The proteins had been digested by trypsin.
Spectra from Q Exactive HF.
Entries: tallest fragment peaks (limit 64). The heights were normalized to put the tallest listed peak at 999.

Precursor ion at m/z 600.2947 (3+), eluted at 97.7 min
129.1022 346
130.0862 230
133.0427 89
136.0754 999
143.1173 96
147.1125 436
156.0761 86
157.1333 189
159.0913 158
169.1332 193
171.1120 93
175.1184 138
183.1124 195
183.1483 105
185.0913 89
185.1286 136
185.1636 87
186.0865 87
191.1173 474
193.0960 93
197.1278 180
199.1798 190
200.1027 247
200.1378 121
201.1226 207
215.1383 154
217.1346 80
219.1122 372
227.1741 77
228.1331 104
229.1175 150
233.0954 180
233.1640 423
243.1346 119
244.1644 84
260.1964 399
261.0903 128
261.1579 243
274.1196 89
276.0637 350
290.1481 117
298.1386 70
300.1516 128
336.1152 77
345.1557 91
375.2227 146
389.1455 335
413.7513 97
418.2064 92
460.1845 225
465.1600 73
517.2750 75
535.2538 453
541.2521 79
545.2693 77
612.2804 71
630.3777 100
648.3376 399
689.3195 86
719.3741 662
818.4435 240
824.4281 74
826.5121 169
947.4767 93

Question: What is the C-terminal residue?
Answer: K, lysine.

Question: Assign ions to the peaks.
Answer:
129.1022 y(1)-H2O
130.0862 y(1)-NH3
133.0427 imm C(cam)
136.0754 imm Y
143.1173 internal VA-CO
147.1125 y(1)
157.1333 internal AL-CO
171.1120 internal VA
185.1286 internal AL
191.1173 a(2)
200.1027 internal AQ
200.1378 internal QV-CO
201.1226 internal EV-CO
219.1122 b(2)
228.1331 internal QV
229.1175 internal EV
260.1964 y(2)
274.1196 internal LC[Carbamidomethyl]
276.0637 internal C[Carbamidomethyl]D
290.1481 b(3)
336.1152 internal DGY
345.1557 internal ALC[Carbamidomethyl]
375.2227 y(3)
389.1455 internal LC[Carbamidomethyl]D
418.2064 b(4)
460.1845 internal ALC[Carbamidomethyl]D
465.1600 internal DGYE
517.2750 b(5)
535.2538 y(4)
648.3376 y(5)
689.3195 b(7)
719.3741 y(6)
818.4435 y(7)
947.4767 y(8)

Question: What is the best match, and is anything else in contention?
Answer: AFAQVDGYEVALC[Carbamidomethyl]DIK (99%)

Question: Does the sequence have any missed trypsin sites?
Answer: No missed sites.